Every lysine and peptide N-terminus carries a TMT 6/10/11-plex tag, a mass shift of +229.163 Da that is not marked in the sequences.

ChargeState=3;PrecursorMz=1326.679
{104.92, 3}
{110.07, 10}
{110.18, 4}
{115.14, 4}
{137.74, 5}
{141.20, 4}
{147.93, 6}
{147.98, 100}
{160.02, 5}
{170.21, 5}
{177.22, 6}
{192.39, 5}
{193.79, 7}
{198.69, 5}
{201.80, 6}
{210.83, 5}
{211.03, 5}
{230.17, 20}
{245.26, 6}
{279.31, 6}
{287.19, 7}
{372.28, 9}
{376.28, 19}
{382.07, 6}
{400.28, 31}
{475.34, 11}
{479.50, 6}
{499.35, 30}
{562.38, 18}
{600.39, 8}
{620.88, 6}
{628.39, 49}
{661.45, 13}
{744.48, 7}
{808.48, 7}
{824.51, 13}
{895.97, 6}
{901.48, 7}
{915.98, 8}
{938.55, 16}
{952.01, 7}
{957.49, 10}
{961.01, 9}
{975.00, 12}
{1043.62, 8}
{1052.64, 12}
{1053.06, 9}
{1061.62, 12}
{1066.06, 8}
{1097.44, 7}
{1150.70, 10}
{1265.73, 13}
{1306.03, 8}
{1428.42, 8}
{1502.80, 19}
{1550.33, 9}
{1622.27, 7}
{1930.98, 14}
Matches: {"GLVEPVNIVDNGDGTHTVTYTPSQEGPYM[+15.9949]VSVK": "90%"}
Mods: oxidation on M29 | Calculated mass: 3977.0134 Da | Backbone bonds with an ion: 13 of 32 | Taxon: Canis lupus | Neutral mass: 3977.015 Da | Residues the ladder does not order: P5-V6, I8-V9, N11-Y28
Assignments:
110.07 → H immonium
230.17 → whole tag
287.19 → b1
372.28 → a2
376.28 → y1
400.28 → b2
475.34 → y2
499.35 → b3
562.38 → y3
600.39 → a4
628.39 → b4
661.45 → y4
744.48 → y5-CH4SO
808.48 → y5
824.51 → b6
938.55 → b7
1061.62 → y8-CH4SO
1150.70 → b9
1265.73 → b10
1502.80 → y12-CH4SO
1930.98 → b17-NH3

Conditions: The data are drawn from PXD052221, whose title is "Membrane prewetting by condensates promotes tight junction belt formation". Biological source: Canis lupus familiaris. Sample details: strain: MDCK-II. The enzyme used for digestion was trypsin. Data were collected on Orbitrap Fusion Lumos.